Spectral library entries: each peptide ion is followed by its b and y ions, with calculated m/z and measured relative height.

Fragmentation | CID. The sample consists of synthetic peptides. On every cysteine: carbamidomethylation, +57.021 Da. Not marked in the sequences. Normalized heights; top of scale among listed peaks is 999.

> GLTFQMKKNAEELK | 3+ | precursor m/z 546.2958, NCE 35
171.113 20 b2
260.197 140 y2
272.160 20 b3
389.239 30 y3
416.232 50 y7++
467.763 10 b8++
480.280 30 y8++
518.282 80 y4
524.784 80 b9++
560.303 20 b10++
589.319 30 y5
609.829 60 y10++
624.824 30 b11++
678.328 30 b6
683.363 340 y11++
689.345 290 b12++
703.362 80 y6
733.887 999 y12++
745.887 50 b13++
790.429 20 y13++
831.457 40 y7
934.518 10 b8
959.552 10 y8

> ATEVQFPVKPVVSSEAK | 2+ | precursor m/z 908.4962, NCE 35
302.135 30 b3
347.193 10 y3
401.203 30 b4
434.225 40 y4
472.774 20 y9++
521.257 60 y5
529.262 40 b5
620.325 100 y6
644.369 80 y12++
648.372 20 b12++
676.330 100 b6
691.888 10 b13++
708.398 30 y13++
719.393 20 y7
757.932 120 y14++
773.383 20 b7
799.925 20 b15++
816.446 310 y8
822.454 90 y15++
835.443 30 b16++
872.451 90 b8
944.541 110 y9
1000.546 30 b9
1043.609 50 y10
1140.662 999 y11
1287.731 290 y12
1295.736 40 b12
1415.789 60 y13
1469.800 20 b14
1598.842 100 b15
1669.880 30 b16

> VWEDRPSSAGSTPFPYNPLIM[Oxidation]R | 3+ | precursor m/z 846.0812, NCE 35
286.155 10 b2
322.154 20 y2
323.191 10 y5++
435.238 20 y3
510.271 629 y8++
514.743 20 b9++
543.254 40 b10++
583.805 20 y9++
586.770 30 b11++
632.331 999 y10++
637.294 210 b12++
645.375 210 y5
682.855 80 y11++
685.820 20 b13++
686.326 160 b5
726.371 30 y12++
754.882 50 y13++
759.418 490 y6
783.378 20 b6
790.401 30 y14++
807.881 50 b15++
833.917 180 y15++
870.410 30 b7
889.413 80 b16++
922.482 50 y7
925.959 70 y17++
946.434 150 b17++
957.442 30 b8
994.961 10 b18++
1004.009 30 y18++
1019.534 769 y8
1028.480 50 b9
1051.503 20 b19++
1061.523 40 y19++
1085.501 60 b10
1108.045 100 b20++
1126.044 130 y20++
1166.603 60 y9
1172.533 70 b11
1181.562 30 b21++
1219.084 10 y21++
1263.655 480 y10
1273.581 500 b12
1517.702 110 b14

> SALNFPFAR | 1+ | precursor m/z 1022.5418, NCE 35
386.203 154 b4
393.224 38 y3
490.277 999 y4
533.272 365 b5
630.325 96 b6
637.346 692 y5
751.389 327 y6
777.393 96 b7
848.430 250 b8
864.473 211 y7
935.510 115 y8

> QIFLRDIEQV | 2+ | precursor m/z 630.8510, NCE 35
242.150 90 b2
246.145 140 y2
375.187 90 y3
387.219 40 b6++
389.218 60 b3
488.271 30 y4
502.302 30 b4
508.282 90 b8++
510.280 40 y8++
566.822 20 y9++
572.311 999 b9++
603.298 60 y5
658.404 50 b5
759.400 120 y6
773.430 30 b6
872.484 100 y7
886.515 210 b7
1015.557 330 b8
1019.552 300 y8
1143.616 10 b9

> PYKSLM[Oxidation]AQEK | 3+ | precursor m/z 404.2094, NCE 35
147.113 74 y1
261.123 74 b2
276.155 37 y2
295.171 55 b5++
311.647 37 y5++
368.189 74 y6++
389.218 55 b3
468.236 74 b8++
475.251 629 y4
476.250 296 b4
532.758 166 b9++
557.284 999 y9++
589.334 37 b5
622.286 92 y5
735.371 19 y6
736.370 37 b6
822.403 204 y7

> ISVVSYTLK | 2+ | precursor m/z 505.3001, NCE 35
147.113 20 y1
201.123 290 b2
260.197 60 y2
262.658 20 y4++
300.192 90 b3
306.174 10 y5++
355.708 40 y6++
361.245 50 y3
399.260 190 b4
405.242 200 y7++
448.758 140 y8++
486.292 979 b5
524.308 150 y4
611.340 709 y5
649.356 90 b6
710.408 849 y6
750.403 30 b7
809.477 999 y7
863.487 30 b8
896.509 370 y8

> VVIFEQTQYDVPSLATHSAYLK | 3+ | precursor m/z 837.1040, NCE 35
312.228 50 b3
423.260 10 y3
459.297 30 b4
581.329 10 y5
588.339 50 b5
594.325 90 y11++
643.859 100 y12++
701.372 100 y13++
716.398 50 b6
718.388 30 y6
782.904 250 y14++
817.445 40 b7
819.436 70 y7
846.933 40 y15++
890.473 40 y8
897.457 360 y16++
945.504 30 b8
961.486 340 y17++
1003.557 10 y9
1008.507 30 b18++
1026.008 609 y18++
1090.589 110 y10
1099.542 999 y19++
1108.567 20 b9
1125.557 10 b20++
1156.084 579 y20++
1187.642 120 y11
1205.618 20 y21++
1223.594 20 b10
1286.710 20 y12
1322.663 20 b11

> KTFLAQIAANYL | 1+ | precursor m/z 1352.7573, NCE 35
490.302 29 b4
551.282 59 y5
561.340 206 b5
664.366 29 y6
689.398 323 b6
792.425 118 y7
802.482 823 b7
863.462 59 y8
873.519 735 b8
944.556 999 b9
976.546 118 y9
1058.599 793 b10
1123.615 59 y10
1221.663 705 b11
1224.662 206 y11

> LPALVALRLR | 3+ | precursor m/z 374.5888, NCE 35
211.144 45 b2
364.250 45 y6++
420.793 61 y7++
456.311 409 y8++
504.837 999 y9++

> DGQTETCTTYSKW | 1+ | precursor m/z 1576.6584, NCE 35
583.287 30 y4
632.252 40 b6
684.335 70 y5
785.383 90 y6
792.283 40 b7
893.331 40 b8
945.413 130 y7
994.378 70 b9
1046.461 300 y8
1157.442 130 b10
1175.504 70 y9
1244.474 70 b11
1276.551 160 y10
1372.568 60 b12
1404.610 30 y11
1461.631 999 y12

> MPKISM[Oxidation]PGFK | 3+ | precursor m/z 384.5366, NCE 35
352.677 30 b6++
357.195 10 b3
448.255 60 y4
462.255 20 y8++
510.781 999 y9++
795.407 10 y7

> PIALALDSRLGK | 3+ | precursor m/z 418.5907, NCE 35
280.679 118 y5++
282.181 118 b3
338.193 999 y6++
395.265 59 b4
430.253 29 y8++
466.302 88 b5
469.277 59 b9++
486.795 411 y9++
522.314 29 y10++
560.352 88 y5
578.856 470 y11++
579.386 470 b6
788.462 59 y7